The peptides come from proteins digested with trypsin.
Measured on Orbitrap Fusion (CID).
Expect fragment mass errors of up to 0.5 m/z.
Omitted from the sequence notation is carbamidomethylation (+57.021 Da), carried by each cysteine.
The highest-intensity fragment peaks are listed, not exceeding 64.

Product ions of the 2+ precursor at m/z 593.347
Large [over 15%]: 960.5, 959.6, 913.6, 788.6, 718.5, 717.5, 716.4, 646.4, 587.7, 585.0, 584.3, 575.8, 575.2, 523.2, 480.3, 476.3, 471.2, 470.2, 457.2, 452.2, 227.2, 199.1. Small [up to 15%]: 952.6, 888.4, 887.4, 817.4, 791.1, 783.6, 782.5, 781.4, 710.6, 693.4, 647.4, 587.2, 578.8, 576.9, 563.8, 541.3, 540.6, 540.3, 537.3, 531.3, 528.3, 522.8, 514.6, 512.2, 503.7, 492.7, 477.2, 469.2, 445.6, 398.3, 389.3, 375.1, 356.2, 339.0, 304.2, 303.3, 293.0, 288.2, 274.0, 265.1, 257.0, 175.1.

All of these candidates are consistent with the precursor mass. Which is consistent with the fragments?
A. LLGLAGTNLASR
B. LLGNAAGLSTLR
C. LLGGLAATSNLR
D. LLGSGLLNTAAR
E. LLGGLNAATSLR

Candidate B, LLGNAAGLSTLR.

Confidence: 99%
Peak labels: 175.1 y1, 199.1 a2, 227.2 b2, 288.2 y2, 389.3 y3, 398.3 b4, 452.2 y9++ or b5-NH3, 469.2 b5, 476.3 y4, 477.2 y4 M+1, 480.3 y10++, 540.3 b6, 584.3 parent-H2O++, 646.4 y6, 647.4 y6 M+1, 693.4 b8-NH3, 710.6 b8, 717.5 y7, 718.5 y7 M+1, 788.6 y8, 959.6 y10, 960.5 y10 M+1